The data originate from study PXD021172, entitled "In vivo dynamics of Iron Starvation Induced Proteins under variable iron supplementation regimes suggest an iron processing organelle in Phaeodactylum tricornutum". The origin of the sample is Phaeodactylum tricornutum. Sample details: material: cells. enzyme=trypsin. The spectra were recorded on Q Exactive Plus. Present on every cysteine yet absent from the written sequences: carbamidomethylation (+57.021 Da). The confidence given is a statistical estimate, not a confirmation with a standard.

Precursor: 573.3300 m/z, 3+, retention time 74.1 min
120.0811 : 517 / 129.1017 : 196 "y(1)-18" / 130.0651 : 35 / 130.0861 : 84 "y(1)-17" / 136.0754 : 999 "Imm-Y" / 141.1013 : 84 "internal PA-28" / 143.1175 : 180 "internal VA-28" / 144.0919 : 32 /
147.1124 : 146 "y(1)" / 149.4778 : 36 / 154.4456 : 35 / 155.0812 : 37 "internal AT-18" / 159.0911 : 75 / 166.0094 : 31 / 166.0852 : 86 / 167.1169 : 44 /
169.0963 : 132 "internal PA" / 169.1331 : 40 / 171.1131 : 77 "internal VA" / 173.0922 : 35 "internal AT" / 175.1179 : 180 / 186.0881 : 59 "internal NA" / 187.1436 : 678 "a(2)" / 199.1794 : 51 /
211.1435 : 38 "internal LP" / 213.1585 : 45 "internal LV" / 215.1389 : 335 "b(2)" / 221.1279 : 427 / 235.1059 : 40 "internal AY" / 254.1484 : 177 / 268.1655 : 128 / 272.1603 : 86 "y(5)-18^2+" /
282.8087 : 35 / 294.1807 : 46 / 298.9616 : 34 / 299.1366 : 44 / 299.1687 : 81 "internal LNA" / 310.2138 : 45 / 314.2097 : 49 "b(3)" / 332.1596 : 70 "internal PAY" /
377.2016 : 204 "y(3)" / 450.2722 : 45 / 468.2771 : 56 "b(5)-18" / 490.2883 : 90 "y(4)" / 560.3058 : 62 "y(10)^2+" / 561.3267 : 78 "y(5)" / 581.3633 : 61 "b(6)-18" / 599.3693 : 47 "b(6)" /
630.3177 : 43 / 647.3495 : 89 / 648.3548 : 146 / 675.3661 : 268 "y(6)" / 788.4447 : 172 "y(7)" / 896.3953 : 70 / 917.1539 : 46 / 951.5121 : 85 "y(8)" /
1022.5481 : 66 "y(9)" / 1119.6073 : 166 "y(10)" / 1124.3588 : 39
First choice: TLVATLPAYLNALTEK, probability 0.99
Mods: none | Matched intensity: 65% | Bonds covered: 11 of 15 | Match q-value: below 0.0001 | Taxon: Phaeodactylum tricornutum